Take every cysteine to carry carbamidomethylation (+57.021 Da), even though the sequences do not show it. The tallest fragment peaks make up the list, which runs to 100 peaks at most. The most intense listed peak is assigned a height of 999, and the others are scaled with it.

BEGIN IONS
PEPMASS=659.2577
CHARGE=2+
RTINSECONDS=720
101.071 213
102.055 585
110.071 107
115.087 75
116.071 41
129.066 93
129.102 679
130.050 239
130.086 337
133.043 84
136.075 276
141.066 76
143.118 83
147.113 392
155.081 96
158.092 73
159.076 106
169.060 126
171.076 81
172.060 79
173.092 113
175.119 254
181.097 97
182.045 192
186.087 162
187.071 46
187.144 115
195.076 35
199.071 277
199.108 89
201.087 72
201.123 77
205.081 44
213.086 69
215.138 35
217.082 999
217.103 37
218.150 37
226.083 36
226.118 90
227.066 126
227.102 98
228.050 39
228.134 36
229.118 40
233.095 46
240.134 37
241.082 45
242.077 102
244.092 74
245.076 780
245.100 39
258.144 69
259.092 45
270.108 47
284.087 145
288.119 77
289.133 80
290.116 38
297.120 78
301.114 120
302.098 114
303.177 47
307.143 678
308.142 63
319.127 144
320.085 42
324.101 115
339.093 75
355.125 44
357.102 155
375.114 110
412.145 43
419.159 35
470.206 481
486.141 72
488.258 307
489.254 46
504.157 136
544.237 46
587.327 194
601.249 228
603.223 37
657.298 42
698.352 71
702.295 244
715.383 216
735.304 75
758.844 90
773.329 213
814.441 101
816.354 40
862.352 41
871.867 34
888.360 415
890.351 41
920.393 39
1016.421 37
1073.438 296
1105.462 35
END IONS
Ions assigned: [(147.113, "y1 +K"), (307.143, "y2 +C"), (470.206, "y3 +Y"), (601.249, "y4 +M"), (702.295, "y5 +T"), (773.329, "y6 +A"), (888.360, "y7 +D"), (1016.421, "y8 +Q"), (1073.438, "y9 +G"), (245.076, "b2 +N(deam)E"), (302.098, "b3 +G"), (129.102, "y1-H2O"), (130.086, "y1-NH3"), (289.133, "y2-H2O"), (290.116, "y2-NH3"), (227.066, "b2-H2O"), (228.050, "b2-NH3"), (284.087, "b3-H2O"), (412.145, "b4-H2O"), (217.082, "a2"), (155.081, "int(AT-H2O)"), (158.092, "int(GQ-CO)"), (159.076, "int(EG-CO)"), (169.060, "int(EG-H2O)"), (173.092, "int(AT)"), (186.087, "int(GQ)"), (187.071, "int(EG)"), (233.095, "int(TM)"), (244.092, "int(QD)"), (270.108, "int(DAT-H2O)"), (288.119, "int(DAT)"), (301.114, "int(GQD)"), (324.101, "int(YC)"), (419.159, "int(DATM)"), (101.071, "imm(Q)"), (102.055, "imm(E)"), (133.043, "imm(C(cam))"), (136.075, "imm(Y)")]
Peptide call: N(deam)EGQDATMYCK (99%)
Mods: deamidation on N1
Calculated mass: 1316.5013 Da
Error: -0.3 ppm
Bonds covered: 9 of 10
Protein match: Neuroplastin (NPTN, Q9Y639)
Position in protein: 250-260
Measured neutral mass: 1316.501 Da
Order taken from the database: N1-E2

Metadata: The sample originates from Homo sapiens. Sample conditions: run type: fraction series; material: post-mortem brain tissue; clinical group: dementia; fraction: ERLIC fraction 17. Peptides were produced with trypsin as the protease. These are HCD spectra.